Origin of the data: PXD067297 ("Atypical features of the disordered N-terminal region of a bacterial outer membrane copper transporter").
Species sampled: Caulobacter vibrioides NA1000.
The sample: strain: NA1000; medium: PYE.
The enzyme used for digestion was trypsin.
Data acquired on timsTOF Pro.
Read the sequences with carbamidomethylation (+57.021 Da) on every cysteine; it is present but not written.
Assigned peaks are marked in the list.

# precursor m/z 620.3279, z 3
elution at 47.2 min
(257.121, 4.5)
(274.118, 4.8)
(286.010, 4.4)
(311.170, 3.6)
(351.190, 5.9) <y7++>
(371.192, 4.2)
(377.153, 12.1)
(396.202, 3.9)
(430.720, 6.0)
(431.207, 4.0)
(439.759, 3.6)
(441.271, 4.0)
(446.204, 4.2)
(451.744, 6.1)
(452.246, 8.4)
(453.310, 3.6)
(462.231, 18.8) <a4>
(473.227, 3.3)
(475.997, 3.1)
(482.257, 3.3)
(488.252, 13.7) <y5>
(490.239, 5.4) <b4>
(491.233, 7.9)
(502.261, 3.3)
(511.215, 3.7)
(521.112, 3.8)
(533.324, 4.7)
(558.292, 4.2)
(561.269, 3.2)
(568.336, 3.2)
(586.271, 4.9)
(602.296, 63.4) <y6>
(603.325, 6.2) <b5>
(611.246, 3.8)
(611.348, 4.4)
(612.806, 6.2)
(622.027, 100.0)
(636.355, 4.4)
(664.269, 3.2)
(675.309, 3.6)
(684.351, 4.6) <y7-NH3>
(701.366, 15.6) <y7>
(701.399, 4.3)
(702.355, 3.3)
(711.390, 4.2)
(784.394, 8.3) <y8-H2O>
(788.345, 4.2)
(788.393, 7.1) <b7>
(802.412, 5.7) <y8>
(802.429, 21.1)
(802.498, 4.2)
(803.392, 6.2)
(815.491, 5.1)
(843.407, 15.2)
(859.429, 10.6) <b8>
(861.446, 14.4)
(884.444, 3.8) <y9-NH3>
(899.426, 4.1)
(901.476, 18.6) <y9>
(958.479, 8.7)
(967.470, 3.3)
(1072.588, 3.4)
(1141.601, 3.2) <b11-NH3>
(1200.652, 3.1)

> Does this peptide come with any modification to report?
No, none to report.

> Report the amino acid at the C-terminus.
Arginine, symbol R.

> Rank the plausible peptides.
FDNLIGQAVVTVNGAANR, 0.99

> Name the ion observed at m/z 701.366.
Peak at m/z 701.366, assigned y7: the last 7 residues (VNGAANR), charge 1+.

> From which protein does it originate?
Succinate dehydrogenase flavoprotein subunit (CCNA_03642, A0A0H3CCQ9), residues 517 to 534.

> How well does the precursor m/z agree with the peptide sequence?
Taking 620.3305 as the calculated m/z, the error equals -4.2 ppm.